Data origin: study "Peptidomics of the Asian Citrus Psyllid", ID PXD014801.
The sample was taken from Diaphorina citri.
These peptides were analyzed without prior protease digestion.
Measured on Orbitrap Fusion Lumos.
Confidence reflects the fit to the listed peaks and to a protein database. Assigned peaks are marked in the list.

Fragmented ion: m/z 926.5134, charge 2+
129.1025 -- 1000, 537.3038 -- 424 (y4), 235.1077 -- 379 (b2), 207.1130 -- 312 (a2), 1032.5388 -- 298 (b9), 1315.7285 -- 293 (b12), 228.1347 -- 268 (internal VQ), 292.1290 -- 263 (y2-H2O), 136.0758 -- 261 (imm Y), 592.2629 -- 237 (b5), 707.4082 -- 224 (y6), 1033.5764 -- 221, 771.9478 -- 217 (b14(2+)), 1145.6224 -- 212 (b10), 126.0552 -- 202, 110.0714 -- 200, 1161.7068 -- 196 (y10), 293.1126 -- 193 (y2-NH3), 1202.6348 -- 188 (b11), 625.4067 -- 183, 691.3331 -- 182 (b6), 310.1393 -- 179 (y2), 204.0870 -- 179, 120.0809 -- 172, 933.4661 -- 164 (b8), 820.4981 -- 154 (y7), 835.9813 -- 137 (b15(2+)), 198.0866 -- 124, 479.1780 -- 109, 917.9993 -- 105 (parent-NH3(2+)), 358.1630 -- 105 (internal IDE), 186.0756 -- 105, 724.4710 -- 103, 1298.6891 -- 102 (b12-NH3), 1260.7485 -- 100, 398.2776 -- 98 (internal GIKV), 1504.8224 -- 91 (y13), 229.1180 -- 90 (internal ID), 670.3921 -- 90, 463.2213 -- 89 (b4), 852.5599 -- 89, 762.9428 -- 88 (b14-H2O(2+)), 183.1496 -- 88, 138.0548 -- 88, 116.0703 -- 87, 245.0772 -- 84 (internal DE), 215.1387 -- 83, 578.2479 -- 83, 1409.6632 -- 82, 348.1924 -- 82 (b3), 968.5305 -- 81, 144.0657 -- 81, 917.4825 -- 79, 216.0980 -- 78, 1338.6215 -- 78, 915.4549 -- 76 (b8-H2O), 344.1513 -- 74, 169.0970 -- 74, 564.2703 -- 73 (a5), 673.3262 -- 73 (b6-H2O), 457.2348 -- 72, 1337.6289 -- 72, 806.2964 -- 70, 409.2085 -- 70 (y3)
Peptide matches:
1) AYIDEVKNVIGIKVQY [99%]
PTMs: none; Backbone bonds with an ion: 13 of 15; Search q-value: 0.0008; Organism: Diaphorina citri; Observed mass: 1851.012 Da